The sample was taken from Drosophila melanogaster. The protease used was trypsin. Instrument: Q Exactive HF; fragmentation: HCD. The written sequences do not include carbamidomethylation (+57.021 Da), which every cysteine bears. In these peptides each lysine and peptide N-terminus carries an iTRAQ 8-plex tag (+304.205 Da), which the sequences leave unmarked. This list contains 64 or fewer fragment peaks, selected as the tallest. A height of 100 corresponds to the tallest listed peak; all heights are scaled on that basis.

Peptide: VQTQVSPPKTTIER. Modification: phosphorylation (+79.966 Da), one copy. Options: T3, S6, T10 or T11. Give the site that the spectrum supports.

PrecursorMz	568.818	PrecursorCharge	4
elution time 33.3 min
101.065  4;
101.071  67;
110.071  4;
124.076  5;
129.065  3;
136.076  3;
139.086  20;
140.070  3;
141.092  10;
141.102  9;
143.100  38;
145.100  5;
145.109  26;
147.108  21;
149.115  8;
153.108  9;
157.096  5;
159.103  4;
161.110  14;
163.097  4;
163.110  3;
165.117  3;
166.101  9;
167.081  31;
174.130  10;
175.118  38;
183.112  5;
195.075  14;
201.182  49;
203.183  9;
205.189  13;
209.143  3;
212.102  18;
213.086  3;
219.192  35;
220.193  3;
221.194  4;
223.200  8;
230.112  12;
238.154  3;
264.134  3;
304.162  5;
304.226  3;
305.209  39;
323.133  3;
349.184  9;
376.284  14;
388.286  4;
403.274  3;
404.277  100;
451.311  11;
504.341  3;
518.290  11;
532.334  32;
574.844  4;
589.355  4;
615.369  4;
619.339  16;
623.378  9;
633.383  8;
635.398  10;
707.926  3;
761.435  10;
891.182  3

The fragment evidence, b3 at 633.383 and b4 at 761.435, agrees with S6 but not with T3. The fragment evidence, y7 2+ at 574.844, y5 at 619.339 and y8 2+ at 623.378, agrees with S6 but not with T10. The modification must be on S6, not on T11, to fit y4 at 518.290, y5 at 619.339 and y8 2+ at 623.378. The site of modification is S6; the peptide is VQTQVS(+79.97)PPKTTIER.

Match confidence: 99%
Peak identities:
* 101.07 = Q immonium
* 175.12 = y1
* 304.16 = y2
* 305.21 = whole tag
* 376.28 = a1
* 404.28 = b1
* 504.34 = a2
* 518.29 = y4
* 532.33 = b2
* 574.84 = y7 2+
* 615.37 = b3-H2O
* 619.34 = y5
* 623.38 = y8 2+
* 633.38 = b3
* 635.40 = int. KTT
* 761.44 = b4